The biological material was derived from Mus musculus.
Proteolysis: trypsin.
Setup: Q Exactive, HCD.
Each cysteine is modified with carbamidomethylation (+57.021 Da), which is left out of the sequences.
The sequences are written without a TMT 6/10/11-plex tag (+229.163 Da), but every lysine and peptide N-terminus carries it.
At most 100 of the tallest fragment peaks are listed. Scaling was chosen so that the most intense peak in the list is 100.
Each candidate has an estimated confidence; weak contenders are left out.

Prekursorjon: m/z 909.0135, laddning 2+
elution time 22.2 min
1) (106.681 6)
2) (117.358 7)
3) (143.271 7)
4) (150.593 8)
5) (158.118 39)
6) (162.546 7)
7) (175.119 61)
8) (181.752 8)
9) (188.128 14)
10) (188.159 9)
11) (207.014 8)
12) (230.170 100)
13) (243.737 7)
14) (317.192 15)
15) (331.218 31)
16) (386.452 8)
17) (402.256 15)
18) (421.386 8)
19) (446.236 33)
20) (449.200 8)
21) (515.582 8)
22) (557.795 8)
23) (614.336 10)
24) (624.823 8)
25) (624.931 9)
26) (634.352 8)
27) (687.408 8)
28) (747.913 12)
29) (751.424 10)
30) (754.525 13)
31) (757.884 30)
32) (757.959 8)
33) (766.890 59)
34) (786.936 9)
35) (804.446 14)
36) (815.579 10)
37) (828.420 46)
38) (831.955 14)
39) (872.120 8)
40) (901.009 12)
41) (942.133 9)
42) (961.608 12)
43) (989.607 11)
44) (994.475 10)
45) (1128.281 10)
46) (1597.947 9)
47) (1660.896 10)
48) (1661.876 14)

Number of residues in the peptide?
13 residues.

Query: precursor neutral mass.
1816.012 Da [(m/z − 1.00728) × 2].

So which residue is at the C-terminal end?
Arginine, i.e. R.

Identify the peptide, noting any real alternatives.
TATEKPGVEEAAR (99%)

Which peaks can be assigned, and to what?
y1+ 175.119 | intact tag 230.170 | y3+ 317.192 | b1+ 331.218 | b2+ 402.256 | y4+ 446.236 | b4-H2O+ 614.336 | y8+ 828.420 | a5+ 961.608 | b5+ 989.607

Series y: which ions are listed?
y1, y3, y4 and y8.

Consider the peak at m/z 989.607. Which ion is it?
Identity of m/z 989.607: b5+ - the first 5 residues (TATEK), charge 1+.

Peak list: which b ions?
b1, b2 and b5.